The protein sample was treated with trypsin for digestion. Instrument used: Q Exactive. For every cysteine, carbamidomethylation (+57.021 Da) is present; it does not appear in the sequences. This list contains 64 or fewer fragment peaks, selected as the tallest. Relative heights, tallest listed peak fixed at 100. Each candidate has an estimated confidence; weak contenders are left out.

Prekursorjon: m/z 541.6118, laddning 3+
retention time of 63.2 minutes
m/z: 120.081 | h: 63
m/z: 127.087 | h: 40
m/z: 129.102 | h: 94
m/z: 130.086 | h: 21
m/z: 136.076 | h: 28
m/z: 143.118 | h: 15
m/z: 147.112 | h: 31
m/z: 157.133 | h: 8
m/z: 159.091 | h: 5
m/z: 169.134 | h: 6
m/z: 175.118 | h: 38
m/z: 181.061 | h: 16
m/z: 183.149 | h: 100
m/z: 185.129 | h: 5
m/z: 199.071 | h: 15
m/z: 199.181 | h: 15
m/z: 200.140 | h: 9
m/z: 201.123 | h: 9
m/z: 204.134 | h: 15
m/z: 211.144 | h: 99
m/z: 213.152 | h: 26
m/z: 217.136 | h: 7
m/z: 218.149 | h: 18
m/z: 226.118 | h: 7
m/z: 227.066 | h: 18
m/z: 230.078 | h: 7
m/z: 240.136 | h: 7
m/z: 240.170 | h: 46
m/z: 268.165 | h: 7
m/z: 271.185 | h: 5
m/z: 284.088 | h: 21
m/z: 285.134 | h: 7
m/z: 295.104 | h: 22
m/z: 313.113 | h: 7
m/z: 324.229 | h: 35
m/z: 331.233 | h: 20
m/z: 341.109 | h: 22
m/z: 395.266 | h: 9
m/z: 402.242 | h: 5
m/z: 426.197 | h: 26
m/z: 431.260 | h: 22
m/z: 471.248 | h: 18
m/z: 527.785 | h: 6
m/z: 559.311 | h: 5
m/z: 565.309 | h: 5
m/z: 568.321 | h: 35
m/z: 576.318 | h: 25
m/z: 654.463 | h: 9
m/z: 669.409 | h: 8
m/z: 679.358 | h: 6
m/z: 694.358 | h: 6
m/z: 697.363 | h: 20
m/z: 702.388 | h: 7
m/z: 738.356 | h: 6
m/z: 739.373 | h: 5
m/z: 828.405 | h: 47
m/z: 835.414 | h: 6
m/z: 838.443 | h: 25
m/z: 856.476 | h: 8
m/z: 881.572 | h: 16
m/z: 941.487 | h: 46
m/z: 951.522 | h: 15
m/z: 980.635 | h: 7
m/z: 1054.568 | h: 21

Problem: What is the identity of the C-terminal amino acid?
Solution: K (lysine).

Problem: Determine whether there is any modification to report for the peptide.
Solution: No modifications to list.

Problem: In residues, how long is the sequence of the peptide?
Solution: 16 residues long.

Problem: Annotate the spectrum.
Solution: 147.112 [y1 +K]; 204.134 [y2 +G]; 431.260 [y5 +GGL]; 568.321 [y6 +H]; 697.363 [y7 +E]; 828.405 [y8 +M]; 941.487 [y9 +I]; 471.248 [y9++]; 1054.568 [y10 +L]; 527.785 [y10++]; 576.318 [y11++ +P]; 129.102 [y1-H2O]; 130.086 [y1-NH3]; 679.358 [y7-H2O]; 227.066 [b2-H2O]; 284.088 [b3-H2O]; 341.109 [b4-H2O]; 230.078 [internal DGG]; 268.165 [internal GIP]; 324.229 [internal IPL]

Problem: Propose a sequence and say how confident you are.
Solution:
#1 EDGGIPLIMEHGGLGK	99%

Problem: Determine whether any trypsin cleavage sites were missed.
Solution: None were missed.